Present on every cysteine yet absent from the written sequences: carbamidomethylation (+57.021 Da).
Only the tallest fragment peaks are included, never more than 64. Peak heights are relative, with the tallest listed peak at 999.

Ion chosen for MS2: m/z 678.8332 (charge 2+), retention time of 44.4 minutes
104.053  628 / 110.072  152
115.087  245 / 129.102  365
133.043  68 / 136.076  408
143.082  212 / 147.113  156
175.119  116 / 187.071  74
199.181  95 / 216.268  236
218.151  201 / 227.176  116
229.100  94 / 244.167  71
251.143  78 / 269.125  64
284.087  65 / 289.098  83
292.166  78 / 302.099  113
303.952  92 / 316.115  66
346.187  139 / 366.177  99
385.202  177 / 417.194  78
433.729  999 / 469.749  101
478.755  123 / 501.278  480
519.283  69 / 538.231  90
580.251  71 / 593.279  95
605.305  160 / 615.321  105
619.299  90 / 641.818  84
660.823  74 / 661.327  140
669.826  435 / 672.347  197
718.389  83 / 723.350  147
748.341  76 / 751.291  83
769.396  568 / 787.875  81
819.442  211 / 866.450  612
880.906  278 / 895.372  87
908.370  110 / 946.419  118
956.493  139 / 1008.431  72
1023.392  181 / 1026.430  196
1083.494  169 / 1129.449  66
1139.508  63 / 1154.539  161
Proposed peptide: EGDVHTLGCGIAK
Certainty: 99%
Share of listed intensity explained: 26%
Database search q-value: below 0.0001
Protein match: Integrin alpha-V (Itgav, P43406)
Residues: 892-904
Protein's organism: Mus musculus
Residues the ladder does not order: E1-G2, G8-G10
Annotation: {"y1": 147.113, "y2": 218.151, "y6": 605.305, "y7": 718.389, "y8": 819.442, "y9": 956.493, "y9(2+)": 478.755, "b2": 187.071, "b3": 302.099, "b5": 538.231, "b10": 1026.430, "b11": 1139.508, "y1-H2O": 129.102, "y9-H2O(2+)": 469.749, "y10-H2O(2+)": 519.283, "b3-H2O": 284.087, "b10-H2O": 1008.431, "parent-H2O(2+)": 669.826, "Imm-H": 110.072, "Imm-C(cam)": 133.043}
Probably mixed in: AAMGEEYKAGCPPGNPTAGR, 3+, precursor 678.64. Ions: b2 143.082, y1 175.119, y5 501.278, y6 615.321, y7 672.347, y8 769.396, y9 866.450, y11 1083.494, y12 1154.539

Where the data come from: The sample material stems from Mus musculus. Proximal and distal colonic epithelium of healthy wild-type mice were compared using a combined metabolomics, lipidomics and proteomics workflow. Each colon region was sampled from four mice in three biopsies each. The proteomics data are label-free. Experimental condition: genotype: wild type; health: healthy. Peptides were generated by digestion with trypsin. Spectra from Q Exactive HF-X, fragmentation method HCD.